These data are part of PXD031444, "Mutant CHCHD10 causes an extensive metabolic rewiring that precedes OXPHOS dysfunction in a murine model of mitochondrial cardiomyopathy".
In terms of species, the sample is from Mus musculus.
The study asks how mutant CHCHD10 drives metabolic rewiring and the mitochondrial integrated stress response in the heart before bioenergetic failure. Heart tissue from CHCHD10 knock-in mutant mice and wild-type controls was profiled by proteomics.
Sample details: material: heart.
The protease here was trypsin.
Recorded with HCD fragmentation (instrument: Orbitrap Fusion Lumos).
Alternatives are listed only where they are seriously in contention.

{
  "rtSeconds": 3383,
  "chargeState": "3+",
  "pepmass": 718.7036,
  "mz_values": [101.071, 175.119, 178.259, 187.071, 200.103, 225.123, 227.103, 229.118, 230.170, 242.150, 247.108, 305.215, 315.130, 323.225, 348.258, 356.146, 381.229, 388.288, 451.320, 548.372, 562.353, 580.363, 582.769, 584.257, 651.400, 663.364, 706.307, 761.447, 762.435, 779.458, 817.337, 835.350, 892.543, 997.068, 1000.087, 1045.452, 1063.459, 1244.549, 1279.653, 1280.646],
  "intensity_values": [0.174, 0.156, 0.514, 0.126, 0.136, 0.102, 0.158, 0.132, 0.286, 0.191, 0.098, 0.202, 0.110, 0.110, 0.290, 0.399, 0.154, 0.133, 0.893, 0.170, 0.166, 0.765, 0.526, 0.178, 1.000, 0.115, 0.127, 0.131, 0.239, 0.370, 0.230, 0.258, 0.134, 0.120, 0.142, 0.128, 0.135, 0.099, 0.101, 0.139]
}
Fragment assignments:
y1	451.320
y2	580.363
y3	651.400
y4	779.458
y5	892.543
b6	706.307
b7	835.350
b9	1063.459
y2-H2O	562.353
y4-H2O	761.447
y4-NH3	762.435
y4-H2O 2+	381.229
b7-H2O	817.337
b9-H2O	1045.452
b11-H2O	1244.549
a1	101.071
int DA	187.071
int AQ	200.103
int PE	227.103
int ID	229.118
int QL	242.150
int DAQ	315.130
int PEE	356.146
int PEEID	584.257
whole tag	305.215
Suggested sequence: QYTSPEEIDAQLQAEK(tmtpro)
Confidence: 0.99
Chemical formula: C87[13C]7H149N21[15N]2O34 | Monoisotopic mass: 2153.0813 Da | Error: +3.6 ppm | Share of listed intensity explained: 69% | Taxon: Mus musculus | Order not shown by the fragments: Q1-E6, I8-D9, A10-Q11